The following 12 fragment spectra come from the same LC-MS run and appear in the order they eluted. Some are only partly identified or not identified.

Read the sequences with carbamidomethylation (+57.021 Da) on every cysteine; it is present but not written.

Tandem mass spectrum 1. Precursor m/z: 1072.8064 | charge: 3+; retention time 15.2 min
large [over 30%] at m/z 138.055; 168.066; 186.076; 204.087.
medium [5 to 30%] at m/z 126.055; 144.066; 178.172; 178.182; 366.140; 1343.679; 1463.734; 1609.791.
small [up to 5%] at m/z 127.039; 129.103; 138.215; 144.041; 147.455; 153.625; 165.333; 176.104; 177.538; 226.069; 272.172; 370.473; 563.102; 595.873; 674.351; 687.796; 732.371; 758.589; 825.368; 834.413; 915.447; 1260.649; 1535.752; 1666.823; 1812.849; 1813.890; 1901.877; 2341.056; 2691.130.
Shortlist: {"KKSNESVSEPR with an N-glycan of about 1956 Da, composition not settled": "90%"}
Peak assignments: 129.103: b2²⁺; 138.055: HexNAc fragment; 144.066: HexNAc fragment; 168.066: HexNAc-2H2O; 186.076: HexNAc-H2O; 204.087: HexNAc; 272.172: y2; 366.140: HexHexNAc; 674.351: b6; 732.371: Y1²⁺; 1260.649: Y0; 1463.734: Y1; 1609.791: Y1+Fuc; 1666.823: Y2; 1812.849: Y2+Fuc

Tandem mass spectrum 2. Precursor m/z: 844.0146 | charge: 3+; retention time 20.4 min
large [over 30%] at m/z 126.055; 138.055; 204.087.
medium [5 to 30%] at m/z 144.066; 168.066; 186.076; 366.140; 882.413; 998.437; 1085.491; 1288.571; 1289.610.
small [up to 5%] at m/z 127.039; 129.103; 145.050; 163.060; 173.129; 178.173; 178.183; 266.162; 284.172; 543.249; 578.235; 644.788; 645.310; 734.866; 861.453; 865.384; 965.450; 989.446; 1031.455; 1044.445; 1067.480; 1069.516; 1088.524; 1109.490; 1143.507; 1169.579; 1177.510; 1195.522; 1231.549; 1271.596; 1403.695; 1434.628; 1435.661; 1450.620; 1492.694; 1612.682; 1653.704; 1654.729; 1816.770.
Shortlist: unknown

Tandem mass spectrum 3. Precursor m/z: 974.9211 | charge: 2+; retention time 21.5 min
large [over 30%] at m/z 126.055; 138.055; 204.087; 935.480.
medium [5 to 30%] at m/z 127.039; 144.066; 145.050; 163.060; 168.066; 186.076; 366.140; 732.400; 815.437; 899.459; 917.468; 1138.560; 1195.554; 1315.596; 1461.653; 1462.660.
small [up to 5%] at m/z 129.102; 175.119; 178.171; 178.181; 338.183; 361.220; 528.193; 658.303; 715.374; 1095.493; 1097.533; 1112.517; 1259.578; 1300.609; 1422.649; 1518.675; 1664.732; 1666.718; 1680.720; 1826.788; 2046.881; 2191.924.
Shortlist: {"N(HexNAc2Hex5)GSISVR": "90%"}
Elemental formula: C75H129N13O46
Peak assignments: 138.055: HexNAc fragment; 144.066: HexNAc fragment; 168.066: HexNAc-2H2O; 175.119: y1; 186.076: HexNAc-H2O; 204.087: HexNAc; 361.220: y3; 366.140: HexHexNAc; 528.193: Hex2HexNAc; 732.400: Y0; 935.480: Y1; 1138.560: Y2; 1300.609: Y3; 1462.660: Y4

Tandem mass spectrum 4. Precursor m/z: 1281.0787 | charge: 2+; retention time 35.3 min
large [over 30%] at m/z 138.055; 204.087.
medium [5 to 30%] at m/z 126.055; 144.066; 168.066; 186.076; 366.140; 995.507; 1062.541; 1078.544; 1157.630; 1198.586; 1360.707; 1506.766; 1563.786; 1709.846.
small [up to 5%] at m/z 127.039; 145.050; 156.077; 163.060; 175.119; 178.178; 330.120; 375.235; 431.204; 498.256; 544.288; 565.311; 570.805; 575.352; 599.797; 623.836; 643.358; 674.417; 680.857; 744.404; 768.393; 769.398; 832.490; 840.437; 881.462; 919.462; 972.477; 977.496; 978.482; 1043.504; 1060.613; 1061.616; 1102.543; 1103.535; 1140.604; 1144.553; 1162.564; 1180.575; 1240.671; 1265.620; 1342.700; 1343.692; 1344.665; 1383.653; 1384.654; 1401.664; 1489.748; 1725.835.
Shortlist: {"NPN(HexNAc3Hex4Fuc1)GTVTVISR": "90%"}
Elemental formula: C102H173N19O56
Peak assignments: 138.055: HexNAc fragment; 144.066: HexNAc fragment; 168.066: HexNAc-2H2O; 175.119: y1; 186.076: HexNAc-H2O; 204.087: HexNAc; 366.140: HexHexNAc; 375.235: y3; 575.352: y5; 674.417: y6; 680.857: Y1²⁺; 832.490: y8; 1157.630: Y0; 1360.707: Y1; 1506.766: Y1+Fuc; 1563.786: Y2; 1709.846: Y2+Fuc; 1725.835: Y3

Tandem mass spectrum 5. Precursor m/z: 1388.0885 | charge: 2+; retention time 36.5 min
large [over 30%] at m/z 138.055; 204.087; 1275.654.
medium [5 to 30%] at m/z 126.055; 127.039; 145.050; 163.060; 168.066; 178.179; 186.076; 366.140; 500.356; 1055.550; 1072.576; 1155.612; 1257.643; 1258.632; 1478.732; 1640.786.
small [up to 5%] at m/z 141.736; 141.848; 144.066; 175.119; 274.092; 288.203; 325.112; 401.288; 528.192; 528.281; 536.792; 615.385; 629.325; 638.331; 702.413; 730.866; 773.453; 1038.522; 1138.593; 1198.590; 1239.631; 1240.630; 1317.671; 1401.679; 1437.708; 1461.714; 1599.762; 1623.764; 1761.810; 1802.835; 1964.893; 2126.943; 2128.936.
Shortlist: {"QGN(HexNAc2Hex8)ASDVILR": "90%"}
Elemental formula: C108H183N17O66 | Protein: BTB/POZ domain-containing protein 17 (Btbd17, Q9DB72) | Location: 59-68
Peak assignments: 138.055: HexNAc fragment; 144.066: HexNAc fragment; 168.066: HexNAc-2H2O; 175.119: y1; 186.076: HexNAc-H2O; 204.087: HexNAc; 288.203: y2; 366.140: HexHexNAc; 401.288: y3; 500.356: y4; 528.192: Hex2HexNAc; 536.792: Y0²⁺; 615.385: y5; 638.331: Y1²⁺; 702.413: y6; 773.453: y7; 1072.576: Y0; 1275.654: Y1; 1478.732: Y2; 1640.786: Y3; 1802.835: Y4; 1964.893: Y5

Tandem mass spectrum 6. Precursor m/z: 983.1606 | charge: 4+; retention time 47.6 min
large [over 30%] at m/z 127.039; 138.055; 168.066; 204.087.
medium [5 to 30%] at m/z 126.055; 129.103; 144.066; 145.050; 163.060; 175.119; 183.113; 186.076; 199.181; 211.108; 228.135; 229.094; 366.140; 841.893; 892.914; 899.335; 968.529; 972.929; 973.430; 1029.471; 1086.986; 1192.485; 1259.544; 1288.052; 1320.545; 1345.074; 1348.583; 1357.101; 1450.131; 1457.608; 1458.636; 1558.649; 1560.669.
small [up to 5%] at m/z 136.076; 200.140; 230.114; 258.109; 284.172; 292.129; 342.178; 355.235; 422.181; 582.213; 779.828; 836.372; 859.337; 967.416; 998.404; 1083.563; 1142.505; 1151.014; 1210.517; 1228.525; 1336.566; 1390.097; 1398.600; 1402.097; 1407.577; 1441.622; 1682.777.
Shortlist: {"INNGGCQDLCLLTHQGHVN(HexNAc2Hex5)CSCR": "90%"}
Elemental formula: C152H249N41O72S4
Peak assignments: 138.055: HexNAc fragment; 144.066: HexNAc fragment; 168.066: HexNAc-2H2O; 175.119: y1; 186.076: HexNAc-H2O; 200.140: a2; 204.087: HexNAc; 211.108: b2-NH3; 228.135: b2; 229.094: internal NN; 342.178: b3; 366.140: HexHexNAc; 422.181: y3; 582.213: y4; 859.337: b8; 1357.101: Y0²⁺; 1458.636: Y1²⁺

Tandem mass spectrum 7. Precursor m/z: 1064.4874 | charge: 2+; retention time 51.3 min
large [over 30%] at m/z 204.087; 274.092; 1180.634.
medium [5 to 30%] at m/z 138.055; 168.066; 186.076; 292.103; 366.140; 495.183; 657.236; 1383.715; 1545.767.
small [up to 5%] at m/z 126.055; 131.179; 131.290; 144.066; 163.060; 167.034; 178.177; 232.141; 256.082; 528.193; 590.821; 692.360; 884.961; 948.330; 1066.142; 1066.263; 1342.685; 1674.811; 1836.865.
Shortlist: no peptide assigned

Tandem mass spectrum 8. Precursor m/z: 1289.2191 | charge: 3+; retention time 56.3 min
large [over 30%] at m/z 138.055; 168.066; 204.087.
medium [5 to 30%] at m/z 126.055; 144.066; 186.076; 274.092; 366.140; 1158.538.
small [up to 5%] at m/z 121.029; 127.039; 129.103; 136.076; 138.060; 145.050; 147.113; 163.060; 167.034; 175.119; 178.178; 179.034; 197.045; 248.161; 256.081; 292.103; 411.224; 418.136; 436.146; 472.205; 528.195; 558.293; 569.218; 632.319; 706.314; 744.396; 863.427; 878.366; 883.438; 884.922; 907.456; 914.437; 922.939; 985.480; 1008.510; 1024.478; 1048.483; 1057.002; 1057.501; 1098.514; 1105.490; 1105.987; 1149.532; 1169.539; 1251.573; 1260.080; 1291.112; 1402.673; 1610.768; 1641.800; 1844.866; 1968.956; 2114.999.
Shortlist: {"TPASDPHGDNLTYSVFYTK carrying about 1753 Da of N-glycan of unsettled composition": "90%"}
Peak assignments: 129.103: y1-H2O; 136.076: Y immonium; 138.055: HexNAc fragment; 144.066: HexNAc fragment; 147.113: y1; 168.066: HexNAc-2H2O; 186.076: HexNAc-H2O; 204.087: HexNAc; 248.161: y2; 366.140: HexHexNAc; 411.224: y3; 472.205: b5; 528.195: Hex2HexNAc; 558.293: y4; 706.314: b7; 744.396: y6; 878.366: b9; 907.456: y7; 1008.510: y8; 1057.002: Y0²⁺; 1057.501: Y0²⁺ 13C; 1105.490: b11; 1158.538: Y1²⁺; 1260.080: Y2²⁺; 1641.800: y14

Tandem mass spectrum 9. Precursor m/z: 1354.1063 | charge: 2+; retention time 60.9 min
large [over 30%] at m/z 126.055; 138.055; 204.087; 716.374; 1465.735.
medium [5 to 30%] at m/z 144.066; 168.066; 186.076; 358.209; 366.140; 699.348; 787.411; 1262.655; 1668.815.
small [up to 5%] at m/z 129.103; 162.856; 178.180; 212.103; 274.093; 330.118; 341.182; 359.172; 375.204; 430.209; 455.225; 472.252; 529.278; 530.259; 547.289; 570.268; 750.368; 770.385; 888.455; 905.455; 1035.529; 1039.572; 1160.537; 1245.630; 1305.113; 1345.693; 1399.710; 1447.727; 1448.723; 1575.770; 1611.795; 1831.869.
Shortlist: {"IN(HexNAc4Hex3Fuc1)FTAPFNPNK": "90%"}
Elemental formula: C115H179N19O55
Peak assignments: 129.103: y1-H2O; 138.055: HexNAc fragment; 144.066: HexNAc fragment; 168.066: HexNAc-2H2O; 186.076: HexNAc-H2O; 204.087: HexNAc; 212.103: internal NP; 341.182: y3-NH3; 358.209: y3; 359.172: internal PFN; 366.140: HexHexNAc; 375.204: b3; 430.209: internal APFN; 455.225: y4-NH3; 472.252: y4; 529.278: b5-H2O; 530.259: b5-NH3; 547.289: b5; 570.268: internal PFNPN; 699.348: y6-NH3; 716.374: y6; 770.385: y7-NH3; 787.411: y7; 888.455: y8; 905.455: b8; 1035.529: y9; 1262.655: Y0; 1465.735: Y1; 1611.795: Y1+Fuc; 1668.815: Y2

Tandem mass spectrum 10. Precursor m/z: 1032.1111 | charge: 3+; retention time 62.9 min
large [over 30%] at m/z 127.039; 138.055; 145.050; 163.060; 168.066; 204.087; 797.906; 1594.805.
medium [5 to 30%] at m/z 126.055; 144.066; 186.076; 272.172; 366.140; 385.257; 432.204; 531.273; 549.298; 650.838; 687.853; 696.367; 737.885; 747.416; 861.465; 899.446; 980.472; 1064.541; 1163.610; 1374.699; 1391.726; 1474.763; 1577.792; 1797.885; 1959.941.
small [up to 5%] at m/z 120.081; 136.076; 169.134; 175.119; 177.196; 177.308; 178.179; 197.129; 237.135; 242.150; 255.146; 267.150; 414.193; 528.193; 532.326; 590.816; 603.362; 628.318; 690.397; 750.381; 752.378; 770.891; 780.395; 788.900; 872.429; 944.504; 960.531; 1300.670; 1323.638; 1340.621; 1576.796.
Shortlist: {"FFHVN(HexNAc2Hex8)GSAFLPR": "90%"}
Elemental formula: C131H200N20O65 | Protein: BTB/POZ domain-containing protein 17 (Btbd17, Q9DB72) | Location: 303-314
Peak assignments: 120.081: F immonium; 138.055: HexNAc fragment; 144.066: HexNAc fragment; 168.066: HexNAc-2H2O; 175.119: y1; 186.076: HexNAc-H2O; 204.087: HexNAc; 237.135: internal HV; 255.146: y2-NH3; 267.150: a2; 272.172: y2; 366.140: HexHexNAc; 385.257: y3; 414.193: b3-H2O; 432.204: b3; 528.193: Hex2HexNAc; 531.273: b4; 532.326: y4; 549.298: y10²⁺; 603.362: y5; 690.397: y6; 696.367: Y0²⁺; 747.416: y7; 797.906: Y1²⁺; 861.465: y8; 899.446: Y2²⁺; 960.531: y9; 980.472: Y3²⁺; 1391.726: Y0; 1594.805: Y1; 1797.885: Y2; 1959.941: Y3

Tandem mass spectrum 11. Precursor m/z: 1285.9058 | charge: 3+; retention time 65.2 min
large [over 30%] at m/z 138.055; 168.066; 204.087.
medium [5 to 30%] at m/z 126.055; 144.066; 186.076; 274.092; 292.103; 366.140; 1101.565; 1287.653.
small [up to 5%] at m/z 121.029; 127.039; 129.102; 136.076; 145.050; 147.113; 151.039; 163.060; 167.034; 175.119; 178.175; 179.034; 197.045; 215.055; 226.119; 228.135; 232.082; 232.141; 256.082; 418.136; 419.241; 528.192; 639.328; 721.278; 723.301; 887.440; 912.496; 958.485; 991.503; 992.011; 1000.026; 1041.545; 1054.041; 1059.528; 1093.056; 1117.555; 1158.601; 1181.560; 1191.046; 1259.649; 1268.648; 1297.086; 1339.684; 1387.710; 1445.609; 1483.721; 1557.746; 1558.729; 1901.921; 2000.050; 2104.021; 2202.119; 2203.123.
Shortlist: {"VGVNKNQTVTATFGYPFR carrying about 1857 Da of N-glycan of unsettled composition": "90%"}
Peak assignments: 129.102: a2; 136.076: Y immonium; 138.055: HexNAc fragment; 144.066: HexNAc fragment; 168.066: HexNAc-2H2O; 175.119: y1; 186.076: HexNAc-H2O; 204.087: HexNAc; 274.092: NeuAc-H2O; 292.103: NeuAc; 366.140: HexHexNAc; 419.241: y3; 528.192: Hex2HexNAc; 639.328: y5; 887.440: y7; 958.485: y8; 1000.026: Y0²⁺; 1059.528: y9; 1101.565: Y1²⁺; 1158.601: y10; 1259.649: y11; 1387.710: y12; 1483.721: y13-H2O; 2202.119: Y1; 2203.123: Y1 13C

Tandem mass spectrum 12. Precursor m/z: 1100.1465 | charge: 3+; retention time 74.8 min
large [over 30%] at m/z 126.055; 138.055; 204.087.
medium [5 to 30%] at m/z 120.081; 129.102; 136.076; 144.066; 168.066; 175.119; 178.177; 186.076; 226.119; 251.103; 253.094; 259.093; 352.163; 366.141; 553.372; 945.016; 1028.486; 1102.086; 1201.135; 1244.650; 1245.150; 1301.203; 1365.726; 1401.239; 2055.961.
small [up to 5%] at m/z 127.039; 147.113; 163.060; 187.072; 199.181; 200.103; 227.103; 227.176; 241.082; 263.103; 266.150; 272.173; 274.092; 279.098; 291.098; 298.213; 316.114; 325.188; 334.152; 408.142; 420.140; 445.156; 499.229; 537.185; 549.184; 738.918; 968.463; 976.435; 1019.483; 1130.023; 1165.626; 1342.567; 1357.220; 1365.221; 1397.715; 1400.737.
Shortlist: {"HDVFCGFLLCTNLTR with an N-glycan of about 1445 Da, composition not settled, taking the precursor as the M+1 isotope peak": "90%"}
Peak assignments: 120.081: F immonium; 138.055: HexNAc fragment; 144.066: HexNAc fragment; 168.066: HexNAc-2H2O; 175.119: y1; 186.076: HexNAc-H2O; 199.181: internal LL-CO; 204.087: HexNAc; 227.176: internal LL; 253.094: b2; 334.152: b3-H2O; 352.163: b3; 366.141: HexHexNAc; 499.229: b4; 976.435: b8; 1028.486: Y1²⁺; 1130.023: Y2²⁺; 2055.961: Y1

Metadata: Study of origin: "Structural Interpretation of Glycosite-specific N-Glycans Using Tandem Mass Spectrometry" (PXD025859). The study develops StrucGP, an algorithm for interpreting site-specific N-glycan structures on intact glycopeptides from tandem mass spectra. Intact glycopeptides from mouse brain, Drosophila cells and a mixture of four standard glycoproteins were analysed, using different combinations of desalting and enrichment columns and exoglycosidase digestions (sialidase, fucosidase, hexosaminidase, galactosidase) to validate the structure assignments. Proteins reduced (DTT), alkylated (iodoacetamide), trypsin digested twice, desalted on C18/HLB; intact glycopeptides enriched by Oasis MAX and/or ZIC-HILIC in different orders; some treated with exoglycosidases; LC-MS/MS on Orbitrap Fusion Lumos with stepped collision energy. Recorded for this sample: organism: Mus musculus; material: brain; treatment: untreated; extract: MAX glycopeptide enrichment. Digest: trypsin. Instrument: Orbitrap Fusion Lumos (fragmentation by HCD).